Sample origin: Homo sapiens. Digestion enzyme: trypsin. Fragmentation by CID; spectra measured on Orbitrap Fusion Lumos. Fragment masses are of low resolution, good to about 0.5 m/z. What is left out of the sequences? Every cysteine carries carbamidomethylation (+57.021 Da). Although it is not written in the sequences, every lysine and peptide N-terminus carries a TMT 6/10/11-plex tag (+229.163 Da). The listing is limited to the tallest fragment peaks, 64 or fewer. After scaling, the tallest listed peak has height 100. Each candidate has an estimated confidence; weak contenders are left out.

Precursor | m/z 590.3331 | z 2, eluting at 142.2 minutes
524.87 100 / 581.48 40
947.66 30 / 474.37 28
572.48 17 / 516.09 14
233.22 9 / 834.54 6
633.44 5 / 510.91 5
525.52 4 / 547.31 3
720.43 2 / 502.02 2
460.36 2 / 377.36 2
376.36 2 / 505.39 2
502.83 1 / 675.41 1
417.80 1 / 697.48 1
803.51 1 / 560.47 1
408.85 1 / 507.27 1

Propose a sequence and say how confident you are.
FQGASNLTL
Probability correct: 0.99

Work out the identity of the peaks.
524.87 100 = unknown / 581.48 40 = p-H2O++
947.66 30 = b7 / 474.37 28 = unknown
572.48 17 = unknown / 516.09 14 = unknown
233.22 9 = y2 / 834.54 6 = b6
633.44 5 = b4 / 510.91 5 = unknown
525.52 4 = unknown / 547.31 3 = y5
720.43 2 = b5 / 502.02 2 = unknown
460.36 2 = y4 / 377.36 2 = b1
376.36 2 = unknown / 505.39 2 = b2
502.83 1 = unknown / 675.41 1 = unknown
417.80 1 = unknown / 697.48 1 = unknown
803.51 1 = unknown / 560.47 1 = unknown
408.85 1 = unknown / 507.27 1 = unknown

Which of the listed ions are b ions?
b1, b2, b4, b5, b6 and b7.

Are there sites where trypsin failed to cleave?
Count: 0.

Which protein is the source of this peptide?
ATP-dependent RNA helicase DDX18 (DDX18, Q9NVP1), residues 27 to 35.

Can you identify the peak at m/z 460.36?
Peak at m/z 460.36, assigned y4: the last 4 residues (NLTL), charge 1+.